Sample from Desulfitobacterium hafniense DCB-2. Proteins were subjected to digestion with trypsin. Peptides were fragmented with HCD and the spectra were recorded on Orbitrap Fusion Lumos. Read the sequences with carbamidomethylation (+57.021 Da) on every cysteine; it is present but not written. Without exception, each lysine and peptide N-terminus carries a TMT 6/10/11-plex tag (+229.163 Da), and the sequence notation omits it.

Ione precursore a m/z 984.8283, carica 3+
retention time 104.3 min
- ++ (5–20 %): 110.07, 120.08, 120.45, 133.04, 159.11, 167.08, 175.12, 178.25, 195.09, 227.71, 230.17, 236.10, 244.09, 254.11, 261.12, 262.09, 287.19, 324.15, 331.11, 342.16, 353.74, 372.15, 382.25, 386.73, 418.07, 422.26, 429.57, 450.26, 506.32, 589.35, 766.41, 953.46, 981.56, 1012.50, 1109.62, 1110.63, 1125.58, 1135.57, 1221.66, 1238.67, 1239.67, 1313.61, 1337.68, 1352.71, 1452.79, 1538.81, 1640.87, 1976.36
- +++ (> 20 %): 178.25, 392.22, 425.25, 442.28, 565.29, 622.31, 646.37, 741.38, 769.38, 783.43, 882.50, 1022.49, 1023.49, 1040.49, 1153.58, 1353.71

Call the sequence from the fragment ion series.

For precursor m/z 984.8283 and charge 3+: neutral mass 2951.463 Da.

With water plus a proton (19.018) as the starting point, the y ladder from the C-terminus reads:
y1 175.12: +156.10 = R
y? 442.28: +267.16 = a gap, left open
y? 589.35: +147.07 = F
y? 646.37: +57.02 = G
y? 783.43: +137.06 = H
y? 882.50: +99.07 = V
y? 981.56: +99.06 = V
y? 1109.62: +128.06 = Q
y? 1238.67: +129.05 = E
y? 1352.71: +114.04 = N
y? 1538.81: +186.10 = possibly S + V
Taking the last y ion from MH+ leaves 1413.66 = a gap, left open

Reading the b ions from the N-terminus, with a proton (1.007) as the start:
b1 287.19: +286.18 = G with the terminal +229.16
b2 450.26: +163.07 = Y
b3 565.29: +115.03 = a gap consistent with D
b4 622.31: +57.02 = G
b5 769.38: +147.07 = F
b7 953.46: +184.08 = possibly P + S
b8 1040.49: +87.03 = S
b9 1153.58: +113.09 = L/I
b10 1313.61: +160.03 = C(+57.02)

Joining the ladders at b 1313.61 and y 1538.81: 101.06 = T

These singly charged ions give only part of the sequence: GY[gap 115.03]GF[gap 184.08]SLCT[gap 186.10]NEQVVHGF[gap 267.16]R. Mass does not tell L from I, so L stands for either.

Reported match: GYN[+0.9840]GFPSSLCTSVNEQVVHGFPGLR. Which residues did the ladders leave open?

The gap of 115.03 is N[+0.9840], calculated 115.027.
The gap of 184.08 is PS, calculated 184.085.
The gap of 186.10 is SV, calculated 186.100.
The gap of 267.16 is PGL, calculated 267.158.
Whole peptide: calculated 2951.444 Da, measured 2951.463.

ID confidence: 99%
Annotated peaks:
- Imm-H, 110.07
- Imm-F, 120.08
- Imm-C(cam), 133.04
- y1, 175.12
- internal HG, 195.09
- tag ion, 230.17
- internal NE, 244.09
- internal CT, 262.09
- b1, 287.19
- internal HGF, 342.16
- internal NEQ, 372.15
- y7^2, 392.22
- a2, 422.26
- y4-NH3, 425.25
- y4, 442.28
- b2, 450.26
- b3, 565.29
- y5, 589.35
- b4, 622.31
- y6, 646.37
- a5, 741.38
- y7-NH3, 766.41
- b5, 769.38
- y7, 783.43
- y8, 882.50
- b7, 953.46
- y9, 981.56
- a8, 1012.50
- b8-H2O, 1022.49
- b8-H2O 13C, 1023.49
- b8, 1040.49
- y10, 1109.62
- y10 13C, 1110.63
- a9, 1125.58
- b9-H2O, 1135.57
- b9, 1153.58
- y11, 1238.67
- y11 13C, 1239.67
- b10, 1313.61
- y12, 1352.71
- y14, 1538.81